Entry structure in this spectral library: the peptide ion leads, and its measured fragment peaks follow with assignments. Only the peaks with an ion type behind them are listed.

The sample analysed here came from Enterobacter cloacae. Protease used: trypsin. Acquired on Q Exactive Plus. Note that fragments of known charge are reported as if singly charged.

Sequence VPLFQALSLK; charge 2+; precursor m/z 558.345
mass_to_charge 84.045; y 4; id immonium Q-17 / mass_to_charge 84.082; y 8; id immonium K-17 / mass_to_charge 86.097; y 75; id immonium L/I / mass_to_charge 101.071; y 4; id immonium Q / mass_to_charge 120.081; y 8; id immonium F / mass_to_charge 129.103; y 16; id y1-18 / mass_to_charge 130.087; y 8; id y1-17 / mass_to_charge 147.113; y 14; id y1 /
mass_to_charge 157.134; y 2; id AL-28 internal / mass_to_charge 169.134; y 16; id a2 / mass_to_charge 183.114; y 1; id LS-18 internal / mass_to_charge 183.150; y 36; id PL-28 internal / mass_to_charge 185.130; y 2; id AL internal / mass_to_charge 197.129; y 18; id b2 / mass_to_charge 201.124; y 5; id LS internal / mass_to_charge 211.145; y 24; id PL internal /
mass_to_charge 233.165; y 3; id LF-28 internal / mass_to_charge 260.198; y 4; id y2 / mass_to_charge 261.159; y 2; id LF internal / mass_to_charge 276.135; y 1; id FQ internal / mass_to_charge 310.214; y 3; id b3 / mass_to_charge 313.189; y 1; id QAL internal / mass_to_charge 347.174; y 3; id FQA internal / mass_to_charge 347.231; y 9; id y3 /
mass_to_charge 358.215; y 5; id PLF internal / mass_to_charge 457.280; y 1; id b4 / mass_to_charge 460.259; y 1; id LFQA internal / mass_to_charge 460.315; y 3; id y4 / mass_to_charge 531.352; y 10; id y5 / mass_to_charge 642.382; y 7; id y6-17 / mass_to_charge 659.413; y 11; id y6 / mass_to_charge 670.393; y 1; id PLFQAL internal /
mass_to_charge 789.461; y 1; id y7-17 / mass_to_charge 806.480; y 71; id y7 / mass_to_charge 838.489; y 1; id b8-18 / mass_to_charge 919.564; y 40; id y8 / mass_to_charge 1016.619; y 100; id y9 / mass_to_charge 1115.685; y 6; id prec
Reliability: very strong, 99%